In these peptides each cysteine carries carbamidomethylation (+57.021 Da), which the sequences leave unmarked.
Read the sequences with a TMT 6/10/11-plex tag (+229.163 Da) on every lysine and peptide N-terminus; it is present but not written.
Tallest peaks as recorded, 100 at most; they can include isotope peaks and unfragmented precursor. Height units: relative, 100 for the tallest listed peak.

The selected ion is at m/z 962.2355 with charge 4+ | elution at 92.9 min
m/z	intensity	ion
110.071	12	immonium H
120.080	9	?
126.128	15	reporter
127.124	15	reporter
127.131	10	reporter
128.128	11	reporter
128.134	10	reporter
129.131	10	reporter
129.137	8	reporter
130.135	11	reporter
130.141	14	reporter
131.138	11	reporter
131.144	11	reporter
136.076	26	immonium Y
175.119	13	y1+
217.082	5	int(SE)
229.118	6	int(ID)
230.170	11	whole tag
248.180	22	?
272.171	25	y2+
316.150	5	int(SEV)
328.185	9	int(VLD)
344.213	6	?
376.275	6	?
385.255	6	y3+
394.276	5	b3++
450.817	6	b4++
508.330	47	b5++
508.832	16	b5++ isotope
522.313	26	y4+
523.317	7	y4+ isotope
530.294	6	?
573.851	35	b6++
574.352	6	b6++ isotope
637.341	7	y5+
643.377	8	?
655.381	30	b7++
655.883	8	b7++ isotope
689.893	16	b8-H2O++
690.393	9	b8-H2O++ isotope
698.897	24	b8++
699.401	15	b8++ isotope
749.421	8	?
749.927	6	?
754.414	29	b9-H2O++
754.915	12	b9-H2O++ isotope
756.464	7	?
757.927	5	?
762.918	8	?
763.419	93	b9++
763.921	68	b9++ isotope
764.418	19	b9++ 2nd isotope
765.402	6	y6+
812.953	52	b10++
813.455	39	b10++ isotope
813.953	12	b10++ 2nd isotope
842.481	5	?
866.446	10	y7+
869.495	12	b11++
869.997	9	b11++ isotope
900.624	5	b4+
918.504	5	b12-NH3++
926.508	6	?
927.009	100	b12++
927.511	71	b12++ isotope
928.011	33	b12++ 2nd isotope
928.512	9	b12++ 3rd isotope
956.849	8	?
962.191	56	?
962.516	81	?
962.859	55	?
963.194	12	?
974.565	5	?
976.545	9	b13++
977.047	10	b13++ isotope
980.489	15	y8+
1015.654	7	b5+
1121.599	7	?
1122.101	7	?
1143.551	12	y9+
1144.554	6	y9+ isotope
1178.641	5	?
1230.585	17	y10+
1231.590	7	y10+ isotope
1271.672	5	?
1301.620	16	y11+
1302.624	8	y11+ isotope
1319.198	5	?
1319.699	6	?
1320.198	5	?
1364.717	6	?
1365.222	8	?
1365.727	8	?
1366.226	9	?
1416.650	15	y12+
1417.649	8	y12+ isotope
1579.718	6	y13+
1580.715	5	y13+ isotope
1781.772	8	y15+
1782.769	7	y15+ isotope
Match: KSLIDMYSEVLDVLSDYDASYNTQDHLPR
Posterior probability: 0.99
Could also be: n/a
Calculated monoisotopic mass: 3844.9235 Da | Intensity explained: 76% | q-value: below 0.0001

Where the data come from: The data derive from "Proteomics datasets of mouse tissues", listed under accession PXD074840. The sample was taken from Mus musculus. Sample conditions: strain: C57BL/6N; sex: male and female mixed in TMT set. Digestion of the proteins employed trypsin. The spectra come from Orbitrap Exploris 240, and fragmentation was by HCD.